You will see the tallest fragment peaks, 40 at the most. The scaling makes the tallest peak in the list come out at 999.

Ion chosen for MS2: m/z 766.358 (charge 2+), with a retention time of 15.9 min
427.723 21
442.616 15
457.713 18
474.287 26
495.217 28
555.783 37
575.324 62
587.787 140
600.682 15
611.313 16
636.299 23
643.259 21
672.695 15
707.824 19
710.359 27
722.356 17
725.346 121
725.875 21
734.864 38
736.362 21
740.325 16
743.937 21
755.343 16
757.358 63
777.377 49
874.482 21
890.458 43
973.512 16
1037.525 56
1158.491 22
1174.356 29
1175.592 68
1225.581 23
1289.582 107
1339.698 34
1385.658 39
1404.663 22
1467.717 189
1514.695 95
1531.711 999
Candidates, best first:
1) ELN[Deamidated]HM[Oxidation]LSDTGNRK	99%
PTMs: deamidation on N3 and oxidation on M5; Formula: C61H102N20O24S; Calculated mass: 1530.7097 Da; Explained intensity: 65%; Source protein: Protein S100-A16 (S100A16, Q96FQ6); Position in protein: 45-57; Stretches of unproven order: E1-L2, S7-D8, G10-K13
Peak assignments:
ion	m/z
prec	1531.71
y10^2	587.79
y11	1289.58
prec-H2O^2	757.36
y5	575.32
y9	1037.53
y7	777.38
y8	890.46
y12-NH3	1385.66
y10-CH4SO^2	555.78
b4	495.22
y4	474.29
y11-CH4SO	1225.58
y11-H2O^2	636.30
b6	755.34

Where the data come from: Sample species: Homo sapiens. The sample: material: esophageal biopsy. The protein sample was treated with trypsin for digestion. The data come from timsTOF Pro 2.